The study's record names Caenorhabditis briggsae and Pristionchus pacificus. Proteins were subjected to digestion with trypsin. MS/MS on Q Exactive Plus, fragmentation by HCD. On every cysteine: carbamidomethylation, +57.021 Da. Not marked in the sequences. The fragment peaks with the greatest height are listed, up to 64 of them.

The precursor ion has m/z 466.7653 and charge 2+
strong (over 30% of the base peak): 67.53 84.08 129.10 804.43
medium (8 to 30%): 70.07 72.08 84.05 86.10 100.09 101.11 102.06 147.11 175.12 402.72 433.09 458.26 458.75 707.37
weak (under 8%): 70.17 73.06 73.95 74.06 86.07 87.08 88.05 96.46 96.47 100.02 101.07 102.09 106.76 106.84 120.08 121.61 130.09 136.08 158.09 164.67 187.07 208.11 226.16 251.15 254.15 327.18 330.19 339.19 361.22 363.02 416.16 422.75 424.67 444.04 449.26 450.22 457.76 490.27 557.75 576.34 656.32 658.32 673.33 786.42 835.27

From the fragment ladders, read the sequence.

The precursor has m/z 466.7653 and charge 2+, which gives a neutral mass of 931.516 Da.

We read the y series from the C-terminus, starting from water plus a proton (19.018):
y1 147.11: +128.09 = K
y(n) 576.34: +429.23 = a stretch of undetermined residues
y(n) 707.37: +131.03 = M
y(n) 804.43: +97.06 = P
Remaining mass between the last y ion and MH+: 128.09 = K

Reading the b ions from the N-terminus, with a proton (1.007) as the start:
b2 226.16: +225.15 = a gap, perhaps K + P
b(n) 673.33: +447.17 = a stretch of undetermined residues
b(n) 786.42: +113.09 = L/I
What remains between the final b ion and the whole peptide (MH+, less water)? 128.09 = K

Joining the ladders at b 673.33 and y 576.34: 316.14 = a gap, perhaps C(+57.02) + R

Combined: KPM[316.14 Da]LK. These steps give only the mass of each gap. L = Leu or Ile.

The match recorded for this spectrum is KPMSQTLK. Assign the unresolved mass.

316.14: SQT, 316.138 by calculation
The peptide's calculated mass is 931.516 Da.

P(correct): 0.98
Annotation: 70.07 -> imm P, 74.06 -> imm T, 84.05 -> imm Q-NH3, 84.08 -> imm K-NH3, 86.10 -> imm L/I, 101.07 -> imm Q, 101.11 -> a1, 129.10 -> y1-H2O, 130.09 -> y1-NH3, 147.11 -> y1, 226.16 -> b2, 339.19 -> b3-H2O, 402.72 -> y7(2+), 457.76 -> precursor-H2O(2+), 576.34 -> y5, 673.33 -> b6, 707.37 -> y6, 786.42 -> b7, 804.43 -> y7